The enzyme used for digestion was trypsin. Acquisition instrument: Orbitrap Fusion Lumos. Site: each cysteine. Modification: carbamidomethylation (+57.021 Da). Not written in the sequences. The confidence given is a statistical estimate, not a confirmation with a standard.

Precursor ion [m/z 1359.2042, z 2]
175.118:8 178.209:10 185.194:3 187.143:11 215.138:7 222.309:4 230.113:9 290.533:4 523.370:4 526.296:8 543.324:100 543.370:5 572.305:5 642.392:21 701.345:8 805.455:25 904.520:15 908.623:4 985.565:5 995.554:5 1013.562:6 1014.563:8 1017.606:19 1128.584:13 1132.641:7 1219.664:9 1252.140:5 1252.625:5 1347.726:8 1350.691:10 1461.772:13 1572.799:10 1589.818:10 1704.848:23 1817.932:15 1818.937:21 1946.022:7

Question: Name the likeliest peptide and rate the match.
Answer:
* TITQQEAKLDQNQSDIVYVPSLAR: 0.99

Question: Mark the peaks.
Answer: 175.118 y1 | 187.143 a2 | 215.138 b2 | 230.113 int TQ | 526.296 y5-NH3 | 543.324 y5 | 572.305 b5 | 642.392 y6 | 701.345 b6 | 805.455 y7 | 904.520 y8 | 985.565 a9 | 995.554 b9-H2O | 1013.562 b9 | 1017.606 y9 | 1128.584 b10 | 1132.641 y10 | 1219.664 y11 | 1252.140 y22++ | 1347.726 y12 | 1350.691 precursor-NH3++ | 1461.772 y13 | 1572.799 y14-NH3 | 1589.818 y14 | 1704.848 y15 | 1817.932 y16 | 1818.937 y16 13C | 1946.022 y17

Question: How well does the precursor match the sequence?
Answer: That is an error of -3.4 ppm, since the calculated m/z is 1359.2089.